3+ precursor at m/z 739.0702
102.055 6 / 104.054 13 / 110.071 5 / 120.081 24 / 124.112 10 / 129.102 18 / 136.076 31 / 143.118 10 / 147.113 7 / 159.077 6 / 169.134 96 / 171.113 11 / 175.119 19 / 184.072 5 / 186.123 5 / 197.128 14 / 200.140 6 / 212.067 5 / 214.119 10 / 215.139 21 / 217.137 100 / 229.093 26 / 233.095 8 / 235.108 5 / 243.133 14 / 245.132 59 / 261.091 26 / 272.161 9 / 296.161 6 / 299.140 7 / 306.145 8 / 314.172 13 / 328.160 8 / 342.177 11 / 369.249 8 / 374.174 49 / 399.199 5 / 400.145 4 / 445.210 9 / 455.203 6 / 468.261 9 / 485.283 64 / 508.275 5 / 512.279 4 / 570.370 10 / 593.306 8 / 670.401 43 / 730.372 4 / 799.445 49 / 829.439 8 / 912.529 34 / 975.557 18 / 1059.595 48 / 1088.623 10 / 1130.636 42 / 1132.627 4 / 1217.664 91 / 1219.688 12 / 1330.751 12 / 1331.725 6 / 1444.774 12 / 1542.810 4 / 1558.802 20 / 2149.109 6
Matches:
1. LMEIAVNNLSAFIEGKPVNR (confidence 0.99)
Theoretical neutral mass: 2214.1831 Da; Source protein: Glycerate dehydrogenase (hprA, S5ZVB5); Precursor neutral mass: 2214.189 Da
What each peak is:
102.06,Imm-E
104.05,Imm-M
120.08,Imm-F
143.12,AV-CO internal
159.08,SA internal
169.13,PV-CO internal
171.11,AV internal
175.12,y1
186.12,GK internal
197.13,PV internal
214.12,VN internal
215.14,EI-CO internal
217.14,a2
229.09,NN internal
233.10,ME-CO internal
243.13,EI internal
245.13,b2
261.09,ME internal
272.16,LSA internal
296.16,EIA-H2O internal
306.15,SAF internal
314.17,EIA internal
328.16,VNN internal
342.18,NNL internal
374.17,b3
399.20,AVNN internal
445.21,MEIA internal
468.26,y4-NH3
485.28,y4
670.40,y6
799.45,y7
912.53,y8
1059.60,y9
1130.64,y10
1217.66,y11
1330.75,y12

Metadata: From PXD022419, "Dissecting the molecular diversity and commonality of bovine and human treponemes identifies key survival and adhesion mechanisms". Sample details: organism: Treponema pedis; material: cell pellet. Proteins were cut into peptides with trypsin. Spectra from Q Exactive.